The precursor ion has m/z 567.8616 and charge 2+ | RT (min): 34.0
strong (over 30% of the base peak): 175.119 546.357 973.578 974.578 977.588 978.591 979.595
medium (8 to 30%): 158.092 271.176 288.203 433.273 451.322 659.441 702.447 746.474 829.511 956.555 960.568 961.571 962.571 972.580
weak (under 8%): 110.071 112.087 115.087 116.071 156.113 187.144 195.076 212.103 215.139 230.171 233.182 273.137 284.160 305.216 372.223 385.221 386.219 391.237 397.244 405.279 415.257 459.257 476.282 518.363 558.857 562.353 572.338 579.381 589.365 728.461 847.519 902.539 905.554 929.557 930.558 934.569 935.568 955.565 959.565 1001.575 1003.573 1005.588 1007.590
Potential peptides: {"[TMTpro]-QIISTIR": "almost certain"}
Modified residues: a TMTpro tag on the N-terminus
Elemental formula: C44[13C]7H92N12[15N]2O14
Calculated mass: 1133.7093 Da
Precursor error: -0.6 ppm
Matched intensity: 32%
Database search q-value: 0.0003
Protein: Squalene synthase (FDFT1, P37268)
Position in protein: 361-367
Observed mass: 1133.709 Da
Stretches of unproven order: none
Marked peaks:
112.087 imm R-NH3
158.092 y1-NH3
175.119 y1
271.176 y2-NH3
288.203 y2
305.216 tag ion
372.223 y3-NH3
405.279 a1
415.257 int IIST
433.273 b1
459.257 y4-NH3
476.282 y4
518.363 a2
546.357 b2
558.857 precursor-H2O(2+)
572.338 y5-NH3
589.365 y5
659.441 b3
702.447 y6
728.461 b4-H2O
746.474 b4
829.511 b5-H2O
847.519 b5

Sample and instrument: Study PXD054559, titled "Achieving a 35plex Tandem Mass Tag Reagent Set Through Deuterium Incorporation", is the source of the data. This sample is of Homo sapiens origin. Recorded for this sample: material: cells. Protein cleavage by trypsin. The experiment used HCD for fragmentation.